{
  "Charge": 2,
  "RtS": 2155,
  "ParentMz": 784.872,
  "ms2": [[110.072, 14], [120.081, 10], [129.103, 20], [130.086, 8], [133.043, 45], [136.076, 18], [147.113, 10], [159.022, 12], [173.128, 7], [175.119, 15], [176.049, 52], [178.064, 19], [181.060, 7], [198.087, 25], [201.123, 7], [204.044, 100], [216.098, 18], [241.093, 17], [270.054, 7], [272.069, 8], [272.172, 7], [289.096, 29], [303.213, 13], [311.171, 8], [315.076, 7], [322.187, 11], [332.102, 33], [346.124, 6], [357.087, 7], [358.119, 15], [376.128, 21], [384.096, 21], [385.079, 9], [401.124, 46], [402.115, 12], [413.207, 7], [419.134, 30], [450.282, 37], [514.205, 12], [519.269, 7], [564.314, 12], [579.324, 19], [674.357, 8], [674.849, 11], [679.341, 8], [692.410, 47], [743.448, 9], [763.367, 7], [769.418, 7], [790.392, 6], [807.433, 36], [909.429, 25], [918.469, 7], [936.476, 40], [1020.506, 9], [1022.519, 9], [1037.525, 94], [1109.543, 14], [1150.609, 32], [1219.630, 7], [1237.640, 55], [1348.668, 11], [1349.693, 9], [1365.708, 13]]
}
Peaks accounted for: 120.081 is imm. F | 129.103 is y1-H2O | 130.086 is y1-NH3 | 133.043 is imm. C(cam) | 147.113 is y1 | 173.128 is internal-SL-CO | 176.049 is a1 | 198.087 is internal-QS-H2O | 201.123 is internal-SL | 204.044 is b1 | 216.098 is internal-QS | 303.213 is y2 | 315.076 is b2-NH3 | 332.102 is b2 | 346.124 is internal-TED | 401.124 is b3-H2O | 419.134 is b3 | 450.282 is y3 | 514.205 is b4-H2O | 519.269 is y8^2 | 579.324 is y4 | 692.410 is y5 | 807.433 is y6 | 918.469 is y7-H2O | 936.476 is y7 | 1020.506 is y8-NH3 | 1037.525 is y8 | 1150.609 is y9 | 1219.630 is y10-H2O | 1237.640 is y10 | 1348.668 is y11-NH3 | 1365.708 is y11
Proposed sequence: [Carbamyl]-C[Carbamidomethyl]QSLTEDLEFRK
Confidence in the match: 99%
Modifications: carbamylation on the N-terminus and carbamidomethylation on C1 | Elemental formula: C65H105N19O24S | Monoisotopic mass: 1567.7301 Da | Matched intensity: 69% | Protein's organism: Homo sapiens | Observed mass: 1567.729 Da

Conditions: The sample originates from Homo sapiens. The sample: material: lung tissue; clinical group: lung squamous cell carcinoma tumor; method: label-free LC-MS/MS, Q Exactive, basic reversed-phase fractionation; fraction: bRPLC fraction 06. Digestion was done with trypsin. Fragmentation mode: HCD.